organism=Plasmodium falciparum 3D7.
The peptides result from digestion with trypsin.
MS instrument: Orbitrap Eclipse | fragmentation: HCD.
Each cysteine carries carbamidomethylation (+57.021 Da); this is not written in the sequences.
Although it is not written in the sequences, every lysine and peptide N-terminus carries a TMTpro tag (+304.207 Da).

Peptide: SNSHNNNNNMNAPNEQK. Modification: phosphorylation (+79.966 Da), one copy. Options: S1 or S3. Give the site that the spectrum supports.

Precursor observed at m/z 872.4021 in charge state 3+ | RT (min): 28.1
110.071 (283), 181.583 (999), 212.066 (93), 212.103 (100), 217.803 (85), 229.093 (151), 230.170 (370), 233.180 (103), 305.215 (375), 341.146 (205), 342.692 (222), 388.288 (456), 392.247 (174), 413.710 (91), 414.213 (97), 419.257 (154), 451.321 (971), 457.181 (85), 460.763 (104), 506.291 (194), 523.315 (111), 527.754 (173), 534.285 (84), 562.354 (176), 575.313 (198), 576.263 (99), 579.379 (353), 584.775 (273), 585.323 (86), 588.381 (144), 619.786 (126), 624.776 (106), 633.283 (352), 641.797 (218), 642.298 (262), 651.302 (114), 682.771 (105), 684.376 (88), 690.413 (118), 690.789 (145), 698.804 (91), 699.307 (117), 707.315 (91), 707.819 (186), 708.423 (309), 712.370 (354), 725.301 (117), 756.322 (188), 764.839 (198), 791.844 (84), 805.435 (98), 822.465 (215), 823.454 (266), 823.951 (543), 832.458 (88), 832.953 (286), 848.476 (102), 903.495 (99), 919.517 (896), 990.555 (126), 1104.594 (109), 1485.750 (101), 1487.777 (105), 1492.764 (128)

The peptide is SNS[Phospho]HNNNNNMNAPNEQK, with the modification on S3. The assignment to S3 agrees with b1 at 392.247 and b2 at 506.291, while the assignment to S1 does not.

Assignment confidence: 0.99
Peak identities:
imm(H) 110.07
PN internal 212.10
NN internal 229.09
cleaved tag 305.22
PNE internal 341.15
b1 392.25
b5-H3PO4++ 413.71
b5-H3PO4++ 13C 414.21
y1 451.32
NNNN internal 457.18
b2 506.29
b7-H3PO4++ 527.75
y2-NH3 562.35
b3-H3PO4 575.31
y2 579.38
b8-H3PO4++ 584.78
b9-H3PO4++ 641.80
b9-H3PO4++ 13C 642.30
y3-H2O 690.41
b9++ 690.79
b10-H3PO4++ 707.32
y3 708.42
b4-H3PO4 712.37
y4-NH3 805.44
y4 822.47
y5 919.52
y6 990.56
y7 1104.59